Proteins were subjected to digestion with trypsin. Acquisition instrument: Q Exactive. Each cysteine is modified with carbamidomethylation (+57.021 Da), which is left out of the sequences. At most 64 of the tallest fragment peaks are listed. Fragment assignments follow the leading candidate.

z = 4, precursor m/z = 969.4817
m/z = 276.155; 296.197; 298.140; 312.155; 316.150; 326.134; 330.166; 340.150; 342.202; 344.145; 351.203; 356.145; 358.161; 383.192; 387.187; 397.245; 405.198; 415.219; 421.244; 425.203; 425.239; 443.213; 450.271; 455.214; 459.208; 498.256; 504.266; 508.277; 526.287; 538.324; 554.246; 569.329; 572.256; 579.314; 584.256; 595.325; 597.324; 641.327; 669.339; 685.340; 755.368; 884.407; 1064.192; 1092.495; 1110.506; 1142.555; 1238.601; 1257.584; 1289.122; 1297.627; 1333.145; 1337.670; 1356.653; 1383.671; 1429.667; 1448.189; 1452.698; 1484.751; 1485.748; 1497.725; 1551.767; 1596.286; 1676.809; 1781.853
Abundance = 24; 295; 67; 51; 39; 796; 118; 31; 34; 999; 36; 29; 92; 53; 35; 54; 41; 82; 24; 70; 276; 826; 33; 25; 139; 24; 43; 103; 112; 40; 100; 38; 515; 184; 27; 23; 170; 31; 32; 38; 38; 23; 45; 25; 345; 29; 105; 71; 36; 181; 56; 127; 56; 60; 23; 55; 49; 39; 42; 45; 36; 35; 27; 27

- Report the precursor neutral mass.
  A neutral mass of 3873.898 Da follows from (m/z − 1.00728) × 4.

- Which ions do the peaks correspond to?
    276.155 y2
  296.197 int(PVV)
  298.140 int(APE)
  312.155 int(TEV-H2O)
  316.150 a3
  326.134 b3-H2O
  330.166 int(TEV)
  340.150 int(EVE-H2O)
  342.202 int(VEI)
  344.145 b3
  356.145 int(PEE)
  358.161 int(EVE)
  387.187 y3-H2O
  405.198 y3
  415.219 a4
  425.203 b4-H2O
  425.239 int(PVVE)
  443.213 b4
  455.214 int(PEEV)
  459.208 int(TEVE)
  504.266 y4
  526.287 int(PVVET)
  554.246 b5-H2O
  572.256 b5
  584.256 int(PEEVE)
  597.324 int(PVVETA)
  641.327 y5
  669.339 y11++
  685.340 b6
  755.368 y6
  884.407 y7
  1064.192 y28+++
  1092.495 y9-H2O
  1110.506 y9
  1238.601 y10
  1289.122 y22-NH3++
  1297.627 y22++
  1333.145 y23++
  1337.670 y11
  1383.671 y24++
  1448.189 y25++
  1452.698 y12
  1497.725 y26++
  1551.767 y13
  1781.853 y15

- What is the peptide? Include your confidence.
  (ac)-ATEVEIPVVETAPEEVETKTEVDVKPEENHVEEK
Confidence: 0.99

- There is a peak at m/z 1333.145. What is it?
  That peak, m/z 1333.145, is y23++: the last 23 residues (APEEVETKTEVDVKPEENHVEEK), charge 2+.

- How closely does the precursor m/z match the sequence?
  Error in ppm: +2.1 (calculated m/z 969.4797).

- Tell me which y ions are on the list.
  y2, y3, y4, y5, y6, y7, y9, y10, y11, y12, y13, y15, y22, y23, y24, y25, y26 and y28.

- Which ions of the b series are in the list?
  b3, b4, b5 and b6.